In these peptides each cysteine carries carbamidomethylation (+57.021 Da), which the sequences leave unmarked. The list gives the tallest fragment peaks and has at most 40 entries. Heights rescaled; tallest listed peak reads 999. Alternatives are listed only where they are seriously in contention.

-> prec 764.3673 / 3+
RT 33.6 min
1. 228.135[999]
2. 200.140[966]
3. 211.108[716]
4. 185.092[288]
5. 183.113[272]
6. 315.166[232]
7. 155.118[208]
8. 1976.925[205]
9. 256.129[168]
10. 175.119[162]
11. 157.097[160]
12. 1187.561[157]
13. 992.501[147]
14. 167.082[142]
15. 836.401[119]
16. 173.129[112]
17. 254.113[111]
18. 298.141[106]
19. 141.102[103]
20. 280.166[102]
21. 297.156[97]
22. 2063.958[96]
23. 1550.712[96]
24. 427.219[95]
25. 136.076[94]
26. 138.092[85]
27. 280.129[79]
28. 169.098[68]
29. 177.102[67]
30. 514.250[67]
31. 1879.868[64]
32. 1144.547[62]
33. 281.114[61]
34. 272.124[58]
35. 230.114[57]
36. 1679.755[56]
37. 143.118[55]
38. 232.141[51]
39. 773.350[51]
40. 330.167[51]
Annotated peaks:
175.119 → y1 +R
232.141 → y2 +G
836.401 → y7
992.501 → y8 +R
1550.712 → y13
1679.755 → y14 +E
1879.868 → y16 +SL
1976.925 → y17 +P
2063.958 → y18 +S
228.135 → b2 +NL
315.166 → b3 +S
1187.561 → y10-NH3
211.108 → b2-NH3
297.156 → b3-H2O
298.141 → b3-NH3
200.140 → a2
157.097 → internal SP-CO
167.082 → internal SP-H2O
185.092 → internal SP
254.113 → internal SPS-H2O
272.124 → internal SPS
330.167 → internal SLE
427.219 → internal PSLE
514.250 → internal PSLES
136.076 → immonium Y
Peptide call: NLSPSLESCVPDRGQQYQGR [0.90]
Mods: only the fixed ones | Formula: C94H151N31O34S | Calculated mass: 2290.0760 Da | Mass error: +1.8 ppm | Cleavages seen: 9 of 19 | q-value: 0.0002 | Species: Equus caballus | Precursor neutral mass: 2290.080 Da

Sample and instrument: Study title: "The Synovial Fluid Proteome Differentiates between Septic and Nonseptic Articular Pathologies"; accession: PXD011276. Material from Equus caballus was analysed. Sample details: material: synovial fluid; health: osteochondrosis; extract: ProteoMiner low-abundance protein enrichment, on-bead tryptic digest. The proteins were cleaved with trypsin. Instrument of acquisition: Q Exactive.